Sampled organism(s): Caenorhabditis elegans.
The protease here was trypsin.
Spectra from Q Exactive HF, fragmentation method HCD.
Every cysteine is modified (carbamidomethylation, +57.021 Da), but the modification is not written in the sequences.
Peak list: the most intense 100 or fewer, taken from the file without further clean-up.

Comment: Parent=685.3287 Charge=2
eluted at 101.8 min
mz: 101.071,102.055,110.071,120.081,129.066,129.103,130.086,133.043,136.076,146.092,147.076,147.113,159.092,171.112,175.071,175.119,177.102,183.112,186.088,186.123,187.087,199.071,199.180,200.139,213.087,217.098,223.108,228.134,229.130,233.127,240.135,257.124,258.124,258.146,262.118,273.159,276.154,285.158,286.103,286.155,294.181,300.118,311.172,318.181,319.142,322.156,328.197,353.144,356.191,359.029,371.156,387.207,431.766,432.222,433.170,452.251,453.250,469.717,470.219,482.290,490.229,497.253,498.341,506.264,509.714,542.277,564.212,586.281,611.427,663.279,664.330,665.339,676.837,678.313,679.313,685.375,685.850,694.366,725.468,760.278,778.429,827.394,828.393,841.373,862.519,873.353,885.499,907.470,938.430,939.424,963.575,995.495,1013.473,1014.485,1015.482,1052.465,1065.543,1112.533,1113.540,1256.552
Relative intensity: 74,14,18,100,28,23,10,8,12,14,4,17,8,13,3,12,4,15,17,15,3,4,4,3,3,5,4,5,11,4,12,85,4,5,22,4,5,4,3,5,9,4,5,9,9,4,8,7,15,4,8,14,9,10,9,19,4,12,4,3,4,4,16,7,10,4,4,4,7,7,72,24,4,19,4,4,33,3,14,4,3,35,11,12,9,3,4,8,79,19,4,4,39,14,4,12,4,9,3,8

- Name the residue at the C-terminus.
  K (lysine).

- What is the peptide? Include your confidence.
    LGFNPYGDMVEK: very high, 99%

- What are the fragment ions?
  102.055,imm E
120.081,imm F
129.103,y(1)-H2O
130.086,y(1)-NH3
136.076,imm Y
147.113,y(1)
171.112,b(2)
258.146,y(2)-H2O
276.154,y(2)
318.181,b(3)
432.222,b(4)
433.170,internal PYGD
469.717,y(8)++
470.219,y(8)++ isotope
506.264,y(4)
564.212,internal PYGDM
663.279,internal PYGDMV
678.313,y(6)
679.313,y(6) isotope
841.373,y(7)
938.430,y(8)
1052.465,y(9)
1256.552,y(11)
Likely interfering peptide: AGQVWYPDSAFK, charge 2, m/z 684.83; its peaks: b(2) 129.066, b(3) 257.124, y(2) 294.181, b(4) 356.191, y(4) 452.251, y(6) 664.330, y(7) 827.394, y(8) 1013.473, y(9) 1112.533